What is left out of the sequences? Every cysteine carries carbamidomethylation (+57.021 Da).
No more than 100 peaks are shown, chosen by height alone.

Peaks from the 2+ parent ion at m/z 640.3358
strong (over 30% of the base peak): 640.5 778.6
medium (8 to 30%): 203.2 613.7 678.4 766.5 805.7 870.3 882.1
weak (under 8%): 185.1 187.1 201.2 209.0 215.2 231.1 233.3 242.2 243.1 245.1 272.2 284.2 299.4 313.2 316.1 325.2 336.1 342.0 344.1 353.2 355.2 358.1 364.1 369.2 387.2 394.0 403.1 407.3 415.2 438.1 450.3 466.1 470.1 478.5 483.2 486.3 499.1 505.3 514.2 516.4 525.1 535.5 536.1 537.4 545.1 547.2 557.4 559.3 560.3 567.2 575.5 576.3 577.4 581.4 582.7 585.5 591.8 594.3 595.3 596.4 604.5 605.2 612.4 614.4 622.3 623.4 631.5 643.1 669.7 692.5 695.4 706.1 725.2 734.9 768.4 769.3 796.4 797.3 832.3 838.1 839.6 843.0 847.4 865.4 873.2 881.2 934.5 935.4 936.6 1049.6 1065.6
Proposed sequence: VDEAVAVLQAHQ
How sure: 0.99
Runners-up: none
PTMs: none
Formula: C55H90N16O19
Precursor mass error: +0.2 ppm
Bonds covered: 9 of 11
Protein's organism: Mus musculus
Precursor neutral mass: 1278.657 Da
Cleavage: one end was not made by the enzyme
Identified fragments: 766.5 -> y7 | 215.2 -> b2 | 415.2 -> b4 | 596.4 -> y5 | 695.4 -> y6 | 344.1 -> b3 | 187.1 -> a2 | 355.2 -> y3 | 316.1 -> a3 | 865.4 -> y8 | 797.3 -> b8 | 631.5 -> p-H2O^2 | 936.6 -> y9 | 284.2 -> y2 | 514.2 -> b5 | 486.3 -> a5 | 483.2 -> y4 | 387.2 -> a4 | 1065.6 -> y10 | 567.2 -> b6-H2O

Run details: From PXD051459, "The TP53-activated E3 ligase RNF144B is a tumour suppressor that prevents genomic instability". Sample organism: Mus musculus. Conditions of this sample: material: oncogene-expressing (E1A, HRas G12V) mouse embryonic fibroblasts; genotype: Rnf144b knockdown (shRNA); medium: DMEM with 10% FBS. Cleaved with trypsin. Spectra were recorded on Orbitrap Eclipse using HCD fragmentation. Fragments were measured at unit resolution, so match them within 0.5 m/z.